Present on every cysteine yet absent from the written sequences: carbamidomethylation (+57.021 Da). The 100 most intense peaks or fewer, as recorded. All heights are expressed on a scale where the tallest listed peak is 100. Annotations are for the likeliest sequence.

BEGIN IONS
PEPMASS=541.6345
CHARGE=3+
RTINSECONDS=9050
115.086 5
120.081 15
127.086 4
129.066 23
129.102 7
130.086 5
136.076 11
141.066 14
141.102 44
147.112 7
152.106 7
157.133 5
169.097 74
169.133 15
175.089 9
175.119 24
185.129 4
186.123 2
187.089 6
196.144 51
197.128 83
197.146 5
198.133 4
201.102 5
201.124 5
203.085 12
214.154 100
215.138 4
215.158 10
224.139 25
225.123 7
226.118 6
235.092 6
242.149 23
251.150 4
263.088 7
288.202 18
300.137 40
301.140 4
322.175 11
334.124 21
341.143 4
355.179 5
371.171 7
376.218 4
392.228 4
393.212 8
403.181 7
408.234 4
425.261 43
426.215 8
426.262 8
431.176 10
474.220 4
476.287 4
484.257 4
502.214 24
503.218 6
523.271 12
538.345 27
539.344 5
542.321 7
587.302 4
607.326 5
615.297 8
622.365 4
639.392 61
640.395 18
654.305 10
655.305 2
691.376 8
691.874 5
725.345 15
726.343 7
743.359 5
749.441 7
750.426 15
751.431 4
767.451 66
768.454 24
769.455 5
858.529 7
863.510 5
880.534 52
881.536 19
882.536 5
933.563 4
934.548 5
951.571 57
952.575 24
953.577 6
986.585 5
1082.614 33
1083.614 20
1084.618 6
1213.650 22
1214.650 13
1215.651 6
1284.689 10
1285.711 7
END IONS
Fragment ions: 175.119 y1+ +R, 288.202 y2+ +L, 425.261 y3+ +H, 538.345 y4+ +L, 639.392 y5+ +T, 767.451 y6+ +Q, 880.534 y7+ +L, 951.571 y8+ +A, 476.287 y8++, 1082.614 y9+ +M, 1213.650 y10+ +M, 607.326 y10++, 1284.689 y11+ +A, 691.376 y12++ +P, 242.149 b2+ +QL, 743.359 b7+, 408.234 y3-NH3+, 622.365 y5-NH3+, 749.441 y6-H2O+, 750.426 y6-NH3+, 863.510 y7-NH3+, 933.563 y8-H2O+, 934.548 y8-NH3+, 224.139 b2-H2O+, 225.123 b2-NH3+, 322.175 b3-NH3+, 392.228 b4-H2O+, 393.212 b4-NH3+, 523.271 b5-H2O+, 654.305 b6-H2O+, 725.345 b7-H2O+, 214.154 a2+, 141.102 internal PA-CO, 157.133 internal AL-CO, 169.097 internal PA, 175.089 internal AM-CO, 185.129 internal AL, 197.128 internal TL-H2O, 203.085 internal AM, 215.138 internal TL, 235.092 internal MM-CO, 251.150 internal LH, 263.088 internal MM, 300.137 internal PAM, 334.124 internal AMM, 431.176 internal PAMM, 502.214 internal PAMMA, 615.297 internal PAMMAL, 198.133 internal TL-H2O isotope, 215.158 a2+ isotope, 301.140 internal PAM isotope, 426.262 y3+ isotope, 503.218 internal PAMMA isotope, 539.344 y4+ isotope, 640.395 y5+ isotope, 655.305 b6-H2O+ isotope, 691.874 y12++ isotope, 726.343 b7-H2O+ isotope, 751.431 y6-NH3+ isotope, 768.454 y6+ isotope, 769.455 y6+ 2nd isotope, 881.536 y7+ isotope, 882.536 y7+ 2nd isotope, 952.575 y8+ isotope, 953.577 y8+ 2nd isotope, 1083.614 y9+ isotope, 1084.618 y9+ 2nd isotope, 1214.650 y10+ isotope, 1215.651 y10+ 2nd isotope
Peptide candidates: {"QLPAMMALQTLHLR": 0.99}
Mods: none | Calculated mass: 1621.8796 Da | Error: +1.3 ppm | Species: Mus musculus | Measured neutral mass: 1621.882 Da

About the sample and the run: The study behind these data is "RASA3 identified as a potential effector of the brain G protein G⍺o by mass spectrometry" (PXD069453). The analysed material came from Mus musculus. Whole brain lysate pretreated with GDP or GTPγS; anti-Gαo or control IgG crosslinked-bead IP; short SDS-PAGE gel plug, in-gel trypsin digestion; nanoACQUITY UPLC C18, Q Exactive Plus DDA HCD. Experimental condition: material: whole brain lysate immunoprecipitate; treatment: anti-Gαo IP, GTPγS; dose: 100 µM nucleotide; extract: gel plug in-gel tryptic digest. The peptides result from digestion with trypsin. Peptides were fragmented with HCD and the spectra were recorded on Q Exactive Plus.